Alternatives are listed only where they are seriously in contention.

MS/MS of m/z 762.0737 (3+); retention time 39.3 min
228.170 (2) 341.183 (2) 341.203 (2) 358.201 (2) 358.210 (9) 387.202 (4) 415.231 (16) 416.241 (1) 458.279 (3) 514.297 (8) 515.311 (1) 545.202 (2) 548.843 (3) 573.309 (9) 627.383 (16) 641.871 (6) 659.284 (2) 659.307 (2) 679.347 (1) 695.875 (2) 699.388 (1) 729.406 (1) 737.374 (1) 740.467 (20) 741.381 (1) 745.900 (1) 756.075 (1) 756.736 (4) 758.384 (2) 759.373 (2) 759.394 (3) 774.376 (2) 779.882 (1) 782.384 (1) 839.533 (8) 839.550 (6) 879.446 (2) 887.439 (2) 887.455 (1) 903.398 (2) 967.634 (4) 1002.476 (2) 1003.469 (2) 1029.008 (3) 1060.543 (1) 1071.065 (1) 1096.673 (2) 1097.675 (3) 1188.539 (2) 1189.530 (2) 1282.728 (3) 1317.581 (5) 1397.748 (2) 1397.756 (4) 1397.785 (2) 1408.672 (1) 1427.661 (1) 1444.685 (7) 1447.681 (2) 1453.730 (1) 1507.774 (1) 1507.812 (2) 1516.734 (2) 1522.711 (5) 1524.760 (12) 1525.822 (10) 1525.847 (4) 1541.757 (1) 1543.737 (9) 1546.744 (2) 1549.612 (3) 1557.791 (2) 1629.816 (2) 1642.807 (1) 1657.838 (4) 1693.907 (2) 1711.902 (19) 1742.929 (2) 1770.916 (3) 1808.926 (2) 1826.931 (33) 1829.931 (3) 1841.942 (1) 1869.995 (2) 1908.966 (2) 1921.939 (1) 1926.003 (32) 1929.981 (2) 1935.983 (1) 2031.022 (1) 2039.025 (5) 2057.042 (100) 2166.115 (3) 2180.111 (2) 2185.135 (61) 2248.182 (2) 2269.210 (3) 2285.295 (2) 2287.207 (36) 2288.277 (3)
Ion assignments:
  358.210 y3+
  415.231 y4+
  514.297 y5+
  627.383 y6+
  740.467 y7+
  839.533 y8+
  967.634 y9+
  1096.673 y10+
  548.843 y10++
  1282.728 y12+
  641.871 y12++
  1397.756 y13+
  699.388 y13++
  1525.822 y14+
  1711.902 y15+
  1826.931 y16+
  1926.003 y17+
  2057.042 y18+
  2185.135 y19+
  228.170 b2+
  458.279 b4+
  573.309 b5+
  759.394 b6+
  887.439 b7+
  1002.476 b8+
  1188.539 b10+
  1317.581 b11+
  659.284 b11++
  1657.838 b14+
  1770.916 b15+
  1869.995 b16+
  341.183 y3-NH3+
  1507.812 y14-H2O+
  1693.907 y15-H2O+
  1808.926 y16-H2O+
  2039.025 y18-H2O+
  341.203 b3-H2O+
  741.381 b6-H2O+
  1427.661 b12-H2O+
  1908.966 b17-H2O+
  1060.543 b19-H2O++
  756.075 p-H2O+++
  545.202 internal-DWQD
  1097.675 y10+ M+1
Ranked matches:
  VKMVDWQDGEEKVIIVGPNK (prob. 99%)
Modified residues: none
Matched intensity: 71%
Backbone bonds with an ion: 16 of 19

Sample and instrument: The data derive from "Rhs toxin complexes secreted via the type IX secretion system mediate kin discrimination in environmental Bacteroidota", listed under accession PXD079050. The sample analysed here came from Chryseobacterium nematophagum. The sample: material: culture supernatant (secreted proteins); genotype: wild type; time: overnight culture; extract: TCA precipitation. Digested with trypsin. Data were collected on timsTOF HT.